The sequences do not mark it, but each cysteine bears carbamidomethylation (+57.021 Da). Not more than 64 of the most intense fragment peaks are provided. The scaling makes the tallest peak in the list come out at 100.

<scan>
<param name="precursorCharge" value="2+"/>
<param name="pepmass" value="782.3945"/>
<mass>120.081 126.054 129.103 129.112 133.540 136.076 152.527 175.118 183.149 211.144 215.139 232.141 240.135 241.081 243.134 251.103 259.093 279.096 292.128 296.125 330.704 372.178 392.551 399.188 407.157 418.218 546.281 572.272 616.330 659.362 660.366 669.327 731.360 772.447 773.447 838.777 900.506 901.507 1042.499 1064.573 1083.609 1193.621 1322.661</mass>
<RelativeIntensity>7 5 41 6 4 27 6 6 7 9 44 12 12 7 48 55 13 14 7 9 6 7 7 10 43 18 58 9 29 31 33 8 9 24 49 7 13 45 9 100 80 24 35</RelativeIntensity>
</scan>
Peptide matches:
1. LEEEYQLLQWGR (0.99)
Mods: none
Calculated monoisotopic mass: 1562.7729 Da
Mass error: +1.0 ppm
Bond coverage: 9 of 11
Protein match: ATP synthase mitochondrial F1 complex assembly factor 2 (LOC113493295, A0A7E5VFC0)
Residues: 224-235
Precursor neutral mass: 1562.774 Da
Order not fixed by the main ion series: L1-E2, E4-Y5
Ion assignments: Y immonium = 136.076 | y1+ = 175.118 | a2+ = 215.139 | y2+ = 232.141 | b2+ = 243.134 | b3+ = 372.178 | y3+ = 418.218 | y4+ = 546.281 | y5+ = 659.362 | y6+ = 772.447 | y7+ = 900.506

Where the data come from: Organisms in this study: Spodoptera frugiperda and Trichoplusia ni. Recorded for this sample: strain: High Five; material: cells; extract: tryptic peptides, high pH reversed-phase prefractionated; method: MaxQuant Andromeda peak list, HCD FTMS. Enzyme: trypsin. Fragment m/z values are singly charged equivalents where a charge could be assigned, and as recorded otherwise.